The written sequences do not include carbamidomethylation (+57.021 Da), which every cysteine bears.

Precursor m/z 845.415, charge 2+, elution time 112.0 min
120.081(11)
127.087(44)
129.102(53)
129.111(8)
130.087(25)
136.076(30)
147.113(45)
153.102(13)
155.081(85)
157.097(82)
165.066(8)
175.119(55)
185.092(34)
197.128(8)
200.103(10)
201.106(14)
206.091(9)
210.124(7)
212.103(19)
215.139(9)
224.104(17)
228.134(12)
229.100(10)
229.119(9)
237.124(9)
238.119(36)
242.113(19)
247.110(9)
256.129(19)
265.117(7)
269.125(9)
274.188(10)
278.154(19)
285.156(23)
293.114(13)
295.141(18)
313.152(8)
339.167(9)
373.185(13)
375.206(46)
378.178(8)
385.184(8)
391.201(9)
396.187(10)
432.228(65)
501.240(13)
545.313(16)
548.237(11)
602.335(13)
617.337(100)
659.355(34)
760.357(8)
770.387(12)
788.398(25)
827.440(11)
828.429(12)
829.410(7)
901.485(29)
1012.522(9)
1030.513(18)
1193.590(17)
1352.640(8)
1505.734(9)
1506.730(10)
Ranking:
- SPGPGTYELEGGLGPMK	99%
Mods: none | Chemical formula: C74H116N18O25S | Protein match: Uncharacterized protein (CHLRE_06g261900v5, A8HXB8) | Neutral mass: 1688.815 Da | Termini: one end was not made by the enzyme | Residues whose order the peaks leave open: S1-P2, Y7-E8
Peaks accounted for:
120.081(11) <none>
127.087(44) <int PG-CO>
129.102(53) <y1-H2O>
129.111(8) <none>
130.087(25) <y1-NH3>
136.076(30) <imm. Y>
147.113(45) <y1>
153.102(13) <none>
155.081(85) <int PG>
157.097(82) <a2>
165.066(8) <none>
175.119(55) <none>
185.092(34) <b2>
197.128(8) <none>
200.103(10) <none>
201.106(14) <int PM-CO>
206.091(9) <none>
210.124(7) <none>
212.103(19) <int GPG>
215.139(9) <none>
224.104(17) <b3-H2O>
228.134(12) <int GGL>
229.100(10) <int PM>
229.119(9) <none>
237.124(9) <int TY-CO>
238.119(36) <int PGT-H2O>
242.113(19) <b3>
247.110(9) <int TY-H2O>
256.129(19) <int PGT>
265.117(7) <int TY>
269.125(9) <none>
274.188(10) <none>
278.154(19) <y2>
285.156(23) <int GGLG>
293.114(13) <int YE>
295.141(18) <none>
313.152(8) <int GPGT>
339.167(9) <b4>
373.185(13) <none>
375.206(46) <y3>
378.178(8) <b5-H2O>
385.184(8) <none>
391.201(9) <none>
396.187(10) <b5>
432.228(65) <y4>
501.240(13) <none>
545.313(16) <y5>
548.237(11) <int PGTYE>
602.335(13) <y6>
617.337(100) <none>
659.355(34) <y7>
760.357(8) <none>
770.387(12) <y8-H2O>
788.398(25) <y8>
827.440(11) <none>
828.429(12) <none>
829.410(7) <none>
901.485(29) <y9>
1012.522(9) <y10-H2O>
1030.513(18) <none>
1193.590(17) <y11>
1352.640(8) <none>
1505.734(9) <y15>
1506.730(10) <y15+i>

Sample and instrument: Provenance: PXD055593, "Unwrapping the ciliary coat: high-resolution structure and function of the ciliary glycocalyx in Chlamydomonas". The sample comes from Chlamydomonas reinhardtii. Sample details: strain: M32; genotype: wild type; material: isolated cilia. Digestion protease: trypsin. Data were collected with HCD fragmentation on Q Exactive HF.